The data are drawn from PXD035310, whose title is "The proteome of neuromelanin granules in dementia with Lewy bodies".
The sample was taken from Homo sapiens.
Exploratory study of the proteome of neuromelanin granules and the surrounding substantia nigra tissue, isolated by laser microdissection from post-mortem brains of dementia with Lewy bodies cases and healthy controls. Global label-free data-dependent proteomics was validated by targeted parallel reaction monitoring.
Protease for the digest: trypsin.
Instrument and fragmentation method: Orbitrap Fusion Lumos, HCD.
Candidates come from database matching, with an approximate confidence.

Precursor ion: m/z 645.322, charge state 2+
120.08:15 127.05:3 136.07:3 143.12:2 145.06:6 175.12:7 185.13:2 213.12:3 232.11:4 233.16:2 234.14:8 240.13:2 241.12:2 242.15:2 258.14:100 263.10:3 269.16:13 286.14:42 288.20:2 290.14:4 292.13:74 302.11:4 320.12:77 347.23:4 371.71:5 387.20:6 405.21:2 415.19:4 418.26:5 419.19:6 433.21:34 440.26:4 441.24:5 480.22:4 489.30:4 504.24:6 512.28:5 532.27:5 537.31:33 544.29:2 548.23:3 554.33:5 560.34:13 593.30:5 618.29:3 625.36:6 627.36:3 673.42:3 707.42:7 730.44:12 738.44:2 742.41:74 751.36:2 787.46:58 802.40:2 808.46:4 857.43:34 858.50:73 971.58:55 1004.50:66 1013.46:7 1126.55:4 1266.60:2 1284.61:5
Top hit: (+57.02)-DLFDPIIEDR - 35%; alternatively D(+57.02)LFDPIIEDR - 25%
Too few site-determining ions to place the modification firmly.
Precursor neutral mass: 1288.629 Da
Interpreted peaks for the leading candidate:
ion	m/z
y1 +R	175.12
y2 +D	290.14
y3 +E	419.19
y4 +I	532.27
y6 +PI	742.41
y6 2+	371.71
y7 +D	857.43
y8 +F	1004.50
b2 +(+57.02)-DL	286.14
b3 +F	433.21
b4 +D	548.23
b3-H2O	415.19
a1	145.06
a2	258.14
a3	405.21
internal FD	263.10
Imm-F	120.08